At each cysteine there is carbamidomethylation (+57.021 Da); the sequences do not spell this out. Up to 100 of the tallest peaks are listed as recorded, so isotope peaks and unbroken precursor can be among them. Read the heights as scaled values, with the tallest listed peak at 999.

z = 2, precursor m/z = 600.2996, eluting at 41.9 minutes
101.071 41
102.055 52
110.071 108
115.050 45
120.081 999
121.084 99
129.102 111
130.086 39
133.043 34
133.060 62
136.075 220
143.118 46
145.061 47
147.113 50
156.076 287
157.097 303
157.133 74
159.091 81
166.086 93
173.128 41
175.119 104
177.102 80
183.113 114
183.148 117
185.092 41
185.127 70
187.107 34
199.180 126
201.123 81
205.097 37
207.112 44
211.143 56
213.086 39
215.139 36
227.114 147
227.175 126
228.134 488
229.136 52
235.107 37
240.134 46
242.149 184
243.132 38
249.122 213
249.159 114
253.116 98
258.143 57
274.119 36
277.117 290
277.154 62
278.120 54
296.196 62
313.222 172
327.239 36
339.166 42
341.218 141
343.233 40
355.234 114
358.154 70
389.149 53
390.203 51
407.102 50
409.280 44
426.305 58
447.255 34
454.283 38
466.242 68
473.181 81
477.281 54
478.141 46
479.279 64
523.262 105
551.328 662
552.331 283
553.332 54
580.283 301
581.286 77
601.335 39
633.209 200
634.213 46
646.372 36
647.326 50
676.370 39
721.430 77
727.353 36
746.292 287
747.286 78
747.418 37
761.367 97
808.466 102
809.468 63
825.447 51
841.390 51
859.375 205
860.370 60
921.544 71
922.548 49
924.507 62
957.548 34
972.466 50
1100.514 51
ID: VGALLLCDMAH
Chance of being right: 0.99
Modified residues: only the fixed ones
Molecular formula: C51H86N14O15S2
Error: +0.7 ppm
Explained intensity: 31%
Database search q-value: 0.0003
Measured neutral mass: 1198.585 Da
Cleavage: one end was not made by the enzyme
Stretches of unproven order: none
Assignments: immonium H 110.071, a2 129.102, immonium C(cam) 133.043, y1 156.076, b2 157.097, y2 227.114, b3 228.134, b3 13C 229.136, int GAL 242.149, a4 313.222, b4 341.218, int GALL 355.234, y3 358.154, int LCD 389.149, int CDM 407.102, y4 473.181, int CDMA 478.141, y5 633.209, y5 13C 634.213, y6 746.292, y7 859.375, y8 972.466, y10 1100.514

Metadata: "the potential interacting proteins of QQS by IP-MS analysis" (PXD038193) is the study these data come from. The sample material stems from Arabidopsis thaliana. Sample details: material: anthers; time: flower stage 12-15; genotype: wild type; extract: anti-FLAG immunoprecipitation. The proteins were cleaved with trypsin. Fragmentation: HCD; instrument: LTQ.